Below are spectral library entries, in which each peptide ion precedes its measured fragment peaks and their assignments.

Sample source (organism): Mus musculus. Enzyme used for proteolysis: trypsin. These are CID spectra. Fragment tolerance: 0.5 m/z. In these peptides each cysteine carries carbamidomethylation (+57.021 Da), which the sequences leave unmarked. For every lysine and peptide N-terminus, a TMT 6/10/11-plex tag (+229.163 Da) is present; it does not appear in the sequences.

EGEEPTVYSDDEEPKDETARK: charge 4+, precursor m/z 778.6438
362.1 9
412.3 12
417.3 28 y5^2
468.3 12
554.3 41 y10^3
563.4 8
572.8 11
603.4 9 y3
619.5 9
643.4 9
657.6 12
658.6 10
659.5 10
660.5 13
664.4 14
671.3 9
674.3 11 b4
687.4 26 y4-NH3
689.4 8
700.5 14
701.9 35 y8^2
714.6 41 y14^3
715.2 11
723.8 11
726.4 15 b11^2
740.3 13
742.6 27
746.3 22
748.8 11
750.3 51
751.2 8
757.0 26
760.5 100
761.4 24
762.6 58
769.6 40
813.5 14 y17^3
824.0 9
827.1 9
832.5 8
838.4 10
856.6 11 y18^3
879.5 10
888.6 11 y11^2
918.9 13
924.7 8
961.6 22
971.9 13
979.3 11
981.1 9
985.3 20
986.3 16
989.5 15 y13^2
1007.9 13
1035.1 15
1043.7 16
1044.8 44
1076.0 11
1080.2 15
1089.7 27
1140.0 49 b16^2
1191.5 9
1336.8 8 b10
1451.7 13 b11
Confidence: 99%